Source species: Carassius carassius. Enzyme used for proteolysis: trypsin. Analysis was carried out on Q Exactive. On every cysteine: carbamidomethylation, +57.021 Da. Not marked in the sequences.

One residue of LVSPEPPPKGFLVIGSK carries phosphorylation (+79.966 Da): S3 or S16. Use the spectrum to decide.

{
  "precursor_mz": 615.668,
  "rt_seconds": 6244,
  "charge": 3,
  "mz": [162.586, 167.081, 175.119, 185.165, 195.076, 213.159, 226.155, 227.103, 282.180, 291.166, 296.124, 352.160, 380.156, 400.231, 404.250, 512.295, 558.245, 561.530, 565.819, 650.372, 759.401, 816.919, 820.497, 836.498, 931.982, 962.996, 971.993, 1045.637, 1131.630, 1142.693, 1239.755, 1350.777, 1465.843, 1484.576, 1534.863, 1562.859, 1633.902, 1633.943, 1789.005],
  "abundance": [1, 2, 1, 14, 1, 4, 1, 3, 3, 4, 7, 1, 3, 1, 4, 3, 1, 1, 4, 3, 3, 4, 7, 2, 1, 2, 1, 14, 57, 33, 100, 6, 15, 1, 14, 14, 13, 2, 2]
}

The modified residue is S3: LVS[Phospho]PEPPPKGFLVIGSK. For y11 at 1142.693, y12 at 1239.755 and y14 at 1465.843, S3 gives a match and placement on S16 gives none.

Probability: 0.99
Peak labels:
y12 1239.755
b11-H3PO4 1131.630
y11 1142.693
y14 1465.843
y10 1045.637
y15-H3PO4 1534.863
a2 185.165
y8 820.497
y13-H2O 1350.777
b2 213.159
y3 291.166
y4 404.250
y15 2+ 816.919
b3 380.156
int PE 227.103
b3-H3PO4 282.180
y16-H3PO4 1633.943
a3 352.160
int PK 226.155